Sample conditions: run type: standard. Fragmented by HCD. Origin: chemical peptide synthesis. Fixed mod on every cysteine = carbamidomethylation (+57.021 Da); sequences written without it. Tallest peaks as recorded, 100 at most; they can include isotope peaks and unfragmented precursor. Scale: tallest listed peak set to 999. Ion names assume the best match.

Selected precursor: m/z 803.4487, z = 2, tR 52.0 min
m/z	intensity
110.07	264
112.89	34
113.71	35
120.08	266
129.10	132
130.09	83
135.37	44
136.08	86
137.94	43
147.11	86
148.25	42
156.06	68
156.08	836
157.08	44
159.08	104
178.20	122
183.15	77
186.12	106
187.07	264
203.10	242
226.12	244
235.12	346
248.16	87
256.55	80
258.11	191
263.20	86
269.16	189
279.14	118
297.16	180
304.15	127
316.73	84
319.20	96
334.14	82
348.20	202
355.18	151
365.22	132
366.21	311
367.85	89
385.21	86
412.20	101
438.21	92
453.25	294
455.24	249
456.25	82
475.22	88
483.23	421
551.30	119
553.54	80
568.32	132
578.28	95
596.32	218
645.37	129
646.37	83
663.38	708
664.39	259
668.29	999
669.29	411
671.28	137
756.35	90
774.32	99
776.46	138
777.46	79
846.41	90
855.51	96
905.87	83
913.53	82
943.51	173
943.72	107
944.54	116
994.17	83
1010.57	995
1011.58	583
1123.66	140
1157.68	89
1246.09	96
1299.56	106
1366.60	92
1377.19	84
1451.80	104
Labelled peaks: 156.08 -> y1 | 269.16 -> y2 | 366.21 -> y3 | 453.25 -> y4 | 663.38 -> y6 | 776.46 -> y7 | 913.53 -> y8 | 1010.57 -> y9 | 1123.66 -> y10 | 226.12 -> b3 | 297.16 -> b4 | 483.23 -> b5 | 596.32 -> b6 | 943.51 -> b9 | 348.20 -> y3-H2O | 645.37 -> y6-H2O | 279.14 -> b4-H2O | 568.32 -> b11-H2O++ | 455.24 -> a5 | 235.12 -> PH internal | 355.18 -> PAW internal | 412.20 -> GPAW internal | 110.07 -> imm. H | 157.08 -> y1 isotope | 456.25 -> a5 isotope | 646.37 -> y6-H2O isotope | 664.39 -> y6 isotope | 777.46 -> y7 isotope | 1011.58 -> y9 isotope
Candidates, best first:
- AGPAWIPHLPISPLH [0.99]
PTMs: none; Theoretical neutral mass: 1604.8827 Da; Error: +0.1 ppm; Share of listed intensity explained: 55%; Bonds covered: 11 of 14; Measured neutral mass: 1604.883 Da; Residues the ladder does not order: A1-P3, P10-I11